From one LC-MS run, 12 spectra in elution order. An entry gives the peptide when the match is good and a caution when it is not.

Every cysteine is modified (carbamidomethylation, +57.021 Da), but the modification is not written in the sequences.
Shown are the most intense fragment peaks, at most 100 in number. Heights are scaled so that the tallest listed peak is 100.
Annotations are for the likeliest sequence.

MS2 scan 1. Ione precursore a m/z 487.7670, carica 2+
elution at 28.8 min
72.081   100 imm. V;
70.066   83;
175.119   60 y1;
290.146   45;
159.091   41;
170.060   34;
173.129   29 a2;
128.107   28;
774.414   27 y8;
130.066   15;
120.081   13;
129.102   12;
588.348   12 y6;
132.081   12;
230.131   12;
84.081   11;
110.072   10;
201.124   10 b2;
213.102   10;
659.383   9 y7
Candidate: VTDAVSGVAR
Estimated confidence: probable
Other candidates: -
Molecular formula: C40H71N13O15
Source protein: Cytidylate kinase (cmk, A0A2T7WWG5)
Protein positions: 125-134

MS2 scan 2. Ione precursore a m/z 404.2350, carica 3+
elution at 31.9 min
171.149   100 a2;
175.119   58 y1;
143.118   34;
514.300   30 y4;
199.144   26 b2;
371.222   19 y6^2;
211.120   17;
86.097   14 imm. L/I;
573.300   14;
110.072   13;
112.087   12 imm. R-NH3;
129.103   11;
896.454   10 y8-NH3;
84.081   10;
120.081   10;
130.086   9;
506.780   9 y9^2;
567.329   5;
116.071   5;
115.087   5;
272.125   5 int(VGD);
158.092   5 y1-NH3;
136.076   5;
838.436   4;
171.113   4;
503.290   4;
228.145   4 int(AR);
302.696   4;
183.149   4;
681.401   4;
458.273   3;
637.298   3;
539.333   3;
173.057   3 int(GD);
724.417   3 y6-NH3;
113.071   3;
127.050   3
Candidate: VVVGDARPIER
Estimated confidence: probable
Other candidates: -
Molecular formula: C52H91N17O16

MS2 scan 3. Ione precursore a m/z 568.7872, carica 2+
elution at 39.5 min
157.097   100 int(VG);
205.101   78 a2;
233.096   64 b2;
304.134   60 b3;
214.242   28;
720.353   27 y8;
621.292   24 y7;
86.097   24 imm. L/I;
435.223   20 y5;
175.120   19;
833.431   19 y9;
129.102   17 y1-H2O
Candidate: TMALVGESGSGK
Estimated confidence: probable
Other candidates: -
Molecular formula: C46H81N13O18S

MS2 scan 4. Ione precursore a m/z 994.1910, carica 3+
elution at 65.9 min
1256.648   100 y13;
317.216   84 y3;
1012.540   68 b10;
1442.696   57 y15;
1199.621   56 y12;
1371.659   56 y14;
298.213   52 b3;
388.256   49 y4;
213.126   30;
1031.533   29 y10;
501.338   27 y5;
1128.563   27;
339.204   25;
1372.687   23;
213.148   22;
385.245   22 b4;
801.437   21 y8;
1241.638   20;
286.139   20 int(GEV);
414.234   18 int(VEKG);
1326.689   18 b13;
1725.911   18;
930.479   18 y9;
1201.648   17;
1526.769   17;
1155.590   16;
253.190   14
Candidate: VVVSAGDRVEKGEVIADGPATENGELALGK
Estimated confidence: probable
Other candidates: -
Molecular formula: C127H214N36O46

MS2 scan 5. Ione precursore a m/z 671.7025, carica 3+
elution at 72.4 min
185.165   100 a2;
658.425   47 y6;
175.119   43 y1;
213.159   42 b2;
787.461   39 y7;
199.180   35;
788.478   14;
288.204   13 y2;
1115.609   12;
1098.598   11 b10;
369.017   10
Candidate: LVIERDTVDGQEGTLVLR
Estimated confidence: probable
Other candidates: -
Molecular formula: C86H149N25O30

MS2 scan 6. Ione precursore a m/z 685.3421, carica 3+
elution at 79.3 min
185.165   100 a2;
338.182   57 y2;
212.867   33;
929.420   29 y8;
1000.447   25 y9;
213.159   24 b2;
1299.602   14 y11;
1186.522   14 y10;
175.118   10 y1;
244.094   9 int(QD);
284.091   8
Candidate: LVGEGDAILWAGPGHQDYR
Estimated confidence: probable
Other candidates: -
Molecular formula: C92H136N26O28
Source protein: UDP-N-acetylmuramyl-tripeptide synthetase (murE, A0A4Y3QHY8)
Protein positions: 483-501

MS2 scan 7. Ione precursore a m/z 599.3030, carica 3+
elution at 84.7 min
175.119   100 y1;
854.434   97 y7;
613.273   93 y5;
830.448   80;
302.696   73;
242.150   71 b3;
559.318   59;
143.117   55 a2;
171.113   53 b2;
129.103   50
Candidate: VAAVGETTAAALQSMGYR
Estimated confidence: probable
Other candidates: -
Molecular formula: C76H126N22O26S

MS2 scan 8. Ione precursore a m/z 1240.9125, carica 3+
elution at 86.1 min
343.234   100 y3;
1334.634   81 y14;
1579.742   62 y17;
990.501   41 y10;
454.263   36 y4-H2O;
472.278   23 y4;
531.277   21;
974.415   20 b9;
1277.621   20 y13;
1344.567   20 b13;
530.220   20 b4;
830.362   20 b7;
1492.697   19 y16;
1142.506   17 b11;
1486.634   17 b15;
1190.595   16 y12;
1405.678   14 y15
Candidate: EREDQATSGPASDAAVGASDLLSSAGSAESSSASVEPVK
Estimated confidence: probable
Other candidates: -
Molecular formula: C150H246N44O66

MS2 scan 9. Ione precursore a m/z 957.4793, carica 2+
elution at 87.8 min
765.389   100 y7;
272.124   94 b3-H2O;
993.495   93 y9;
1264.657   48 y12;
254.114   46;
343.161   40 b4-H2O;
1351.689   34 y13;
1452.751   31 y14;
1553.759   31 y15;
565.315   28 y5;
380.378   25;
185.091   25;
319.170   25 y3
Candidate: STTATTSGTLLDAEVFSGR
Estimated confidence: probable
Other candidates: -
Molecular formula: C80H132N22O32

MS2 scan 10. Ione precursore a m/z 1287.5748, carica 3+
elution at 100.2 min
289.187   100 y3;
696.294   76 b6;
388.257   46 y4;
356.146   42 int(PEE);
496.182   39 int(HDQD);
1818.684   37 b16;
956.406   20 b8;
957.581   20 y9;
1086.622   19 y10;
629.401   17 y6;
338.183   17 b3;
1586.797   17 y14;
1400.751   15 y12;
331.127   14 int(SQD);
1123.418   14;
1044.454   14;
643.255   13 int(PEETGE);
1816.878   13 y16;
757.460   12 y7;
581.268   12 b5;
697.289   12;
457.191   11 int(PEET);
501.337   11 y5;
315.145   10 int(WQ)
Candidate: TVHDQDPYSQDSQDSDPEETGEWQESLQQLVAAK
Estimated confidence: probable
Other candidates: -
Molecular formula: C162H242N44O66

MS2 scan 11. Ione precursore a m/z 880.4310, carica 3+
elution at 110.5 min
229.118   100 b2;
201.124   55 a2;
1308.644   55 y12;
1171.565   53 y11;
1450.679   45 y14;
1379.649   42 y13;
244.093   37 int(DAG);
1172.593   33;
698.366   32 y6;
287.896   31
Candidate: IDAGYGDLEAALAAHGSLTDGFVGYR
Estimated confidence: possible
Other candidates: -

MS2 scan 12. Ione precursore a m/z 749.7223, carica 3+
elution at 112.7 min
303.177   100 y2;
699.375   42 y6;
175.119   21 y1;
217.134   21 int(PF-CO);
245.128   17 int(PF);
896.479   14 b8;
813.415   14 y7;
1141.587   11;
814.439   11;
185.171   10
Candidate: LPDDRISVPFFFNPALDQR
Estimated confidence: probable
Other candidates: -
Molecular formula: C104H155N27O29

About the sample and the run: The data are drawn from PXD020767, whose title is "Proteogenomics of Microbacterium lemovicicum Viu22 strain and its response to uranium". Derived from Microbacterium sp. LEw-1055. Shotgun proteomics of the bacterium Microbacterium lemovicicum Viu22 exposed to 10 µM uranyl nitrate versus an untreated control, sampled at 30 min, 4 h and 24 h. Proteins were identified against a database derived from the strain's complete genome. Sample conditions: strain: Viu22. Digestion of the proteins employed trypsin. Instrument for these spectra: Q Exactive HF.